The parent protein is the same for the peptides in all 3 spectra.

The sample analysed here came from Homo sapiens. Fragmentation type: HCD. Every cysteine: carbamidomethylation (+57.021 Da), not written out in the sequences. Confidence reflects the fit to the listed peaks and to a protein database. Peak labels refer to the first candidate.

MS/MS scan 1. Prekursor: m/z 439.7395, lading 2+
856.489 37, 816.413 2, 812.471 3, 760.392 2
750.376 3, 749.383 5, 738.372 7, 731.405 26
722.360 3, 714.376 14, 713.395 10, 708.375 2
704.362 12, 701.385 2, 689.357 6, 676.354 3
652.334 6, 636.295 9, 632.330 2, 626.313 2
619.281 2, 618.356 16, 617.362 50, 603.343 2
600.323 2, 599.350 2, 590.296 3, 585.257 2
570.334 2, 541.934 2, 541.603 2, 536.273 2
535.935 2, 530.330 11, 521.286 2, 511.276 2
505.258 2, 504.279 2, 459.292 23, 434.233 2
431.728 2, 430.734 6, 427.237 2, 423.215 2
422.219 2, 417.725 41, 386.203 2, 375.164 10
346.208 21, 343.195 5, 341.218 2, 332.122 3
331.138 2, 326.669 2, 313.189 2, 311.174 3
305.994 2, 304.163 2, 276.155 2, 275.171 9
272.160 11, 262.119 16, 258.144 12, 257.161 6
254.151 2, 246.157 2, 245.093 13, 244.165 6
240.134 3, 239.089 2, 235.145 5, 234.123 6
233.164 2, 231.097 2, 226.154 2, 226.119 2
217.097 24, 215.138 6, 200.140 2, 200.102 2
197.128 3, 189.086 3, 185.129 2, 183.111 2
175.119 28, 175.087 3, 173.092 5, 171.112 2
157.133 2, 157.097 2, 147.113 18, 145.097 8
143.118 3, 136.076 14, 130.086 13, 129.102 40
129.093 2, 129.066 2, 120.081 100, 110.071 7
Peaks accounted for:
147.11	y1
275.17	y2
346.21	y3
459.29	y4
530.33	y5
617.36	y6
731.41	y7
262.12	b2
129.10	y1-H2O
130.09	y1-NH3
257.16	y2-H2O
258.14	y2-NH3
599.35	y6-H2O
713.40	y7-H2O
714.38	y7-NH3
245.09	b2-NH3
331.14	b3-H2O
332.12	b3-NH3
234.12	a2
430.73	precursor-H2O²⁺
157.13	AL-CO internal
185.13	AL internal
200.10	AQ internal
254.15	SAL-H2O internal
272.16	SAL internal
313.19	LAQ internal
343.20	SALA internal
386.20	NSAL internal
120.08	immonium F
Peptide matches: {"FNSALAQK": "99%"}

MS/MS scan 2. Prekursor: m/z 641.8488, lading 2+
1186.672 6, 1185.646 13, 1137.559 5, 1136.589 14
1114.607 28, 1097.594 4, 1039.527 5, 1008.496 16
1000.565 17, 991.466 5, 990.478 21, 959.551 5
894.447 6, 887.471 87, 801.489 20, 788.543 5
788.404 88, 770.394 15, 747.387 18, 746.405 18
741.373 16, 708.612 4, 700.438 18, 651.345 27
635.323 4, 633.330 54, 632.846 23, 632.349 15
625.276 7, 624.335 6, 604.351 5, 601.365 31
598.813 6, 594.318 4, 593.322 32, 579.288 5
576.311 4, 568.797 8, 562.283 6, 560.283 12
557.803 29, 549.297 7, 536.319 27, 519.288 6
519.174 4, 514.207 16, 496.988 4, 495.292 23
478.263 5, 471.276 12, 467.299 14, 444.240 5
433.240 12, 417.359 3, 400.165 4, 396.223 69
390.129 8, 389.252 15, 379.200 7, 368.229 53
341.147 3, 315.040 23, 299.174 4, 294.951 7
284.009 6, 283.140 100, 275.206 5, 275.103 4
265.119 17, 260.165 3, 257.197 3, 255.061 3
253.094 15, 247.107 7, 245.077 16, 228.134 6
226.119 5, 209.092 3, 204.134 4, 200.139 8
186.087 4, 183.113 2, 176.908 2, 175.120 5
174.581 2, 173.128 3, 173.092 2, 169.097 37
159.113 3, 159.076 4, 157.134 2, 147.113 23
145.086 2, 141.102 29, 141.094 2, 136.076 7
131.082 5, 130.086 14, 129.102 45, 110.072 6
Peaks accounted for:
147.11	y1
275.21	y2
389.25	y3
536.32	y4
651.35	y5
788.40	y6
887.47	y7
444.24	y7²⁺
1000.57	y8
1114.61	y9
557.80	y9²⁺
1185.65	y10
593.32	y10²⁺
169.10	b2
283.14	b3
396.22	b4
495.29	b5
632.35	b6
747.39	b7
894.45	b8
1008.50	b9
1136.59	b10
568.80	b10²⁺
129.10	y1-H2O
130.09	y1-NH3
257.20	y2-H2O
519.29	y4-NH3
770.39	y6-H2O
549.30	y9-NH3²⁺
379.20	b4-NH3
478.26	b5-NH3
990.48	b9-H2O
991.47	b9-NH3
560.28	b10-NH3²⁺
141.10	a2
368.23	a4
467.30	a5
632.85	precursor-H2O²⁺
633.33	precursor-NH3²⁺
186.09	AN internal
200.14	NI-CO internal
228.13	NI internal
253.09	HD internal
299.17	ANI internal
400.17	HDF internal
514.21	HDFN internal
110.07	immonium H
Peptide matches: {"PANIVHDFNKK": "99%"}

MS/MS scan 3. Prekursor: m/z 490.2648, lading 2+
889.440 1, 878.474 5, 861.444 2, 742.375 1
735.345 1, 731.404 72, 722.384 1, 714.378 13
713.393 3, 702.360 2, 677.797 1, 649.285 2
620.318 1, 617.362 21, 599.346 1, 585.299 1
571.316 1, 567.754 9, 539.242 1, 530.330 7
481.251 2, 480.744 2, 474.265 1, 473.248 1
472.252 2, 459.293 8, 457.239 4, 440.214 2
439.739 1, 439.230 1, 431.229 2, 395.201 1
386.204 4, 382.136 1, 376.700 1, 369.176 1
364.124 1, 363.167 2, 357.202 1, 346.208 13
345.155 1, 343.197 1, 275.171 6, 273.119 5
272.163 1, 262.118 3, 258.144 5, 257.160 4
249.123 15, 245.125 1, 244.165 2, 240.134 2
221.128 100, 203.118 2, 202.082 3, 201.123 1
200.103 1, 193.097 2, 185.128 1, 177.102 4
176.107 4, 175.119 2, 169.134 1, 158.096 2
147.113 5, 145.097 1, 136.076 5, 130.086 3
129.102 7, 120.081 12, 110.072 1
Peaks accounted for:
147.11	y1
275.17	y2
346.21	y3
459.29	y4
530.33	y5
617.36	y6
731.40	y7
878.47	y8
439.74	y8²⁺
249.12	b2
363.17	b3
129.10	y1-H2O
130.09	y1-NH3
257.16	y2-H2O
258.14	y2-NH3
599.35	y6-H2O
713.39	y7-H2O
714.38	y7-NH3
357.20	y7-H2O²⁺
861.44	y8-NH3
431.23	y8-NH3²⁺
345.16	b3-H2O
221.13	a2
185.13	AL internal
200.10	AQ internal
202.08	NS internal
262.12	FN internal
272.16	SAL internal
273.12	NSA internal
343.20	SALA internal
386.20	NSAL internal
120.08	immonium F
Peptide matches: {"TFNSALAQK": "99%"}

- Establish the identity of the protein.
  Integral membrane protein 2B (ITM2B, Q9Y287).

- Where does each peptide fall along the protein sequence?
  TFNSALAQK (5-13), FNSALAQK (6-13), PANIVHDFNKK (142-152).

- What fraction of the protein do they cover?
  20 out of 266 residues (8%).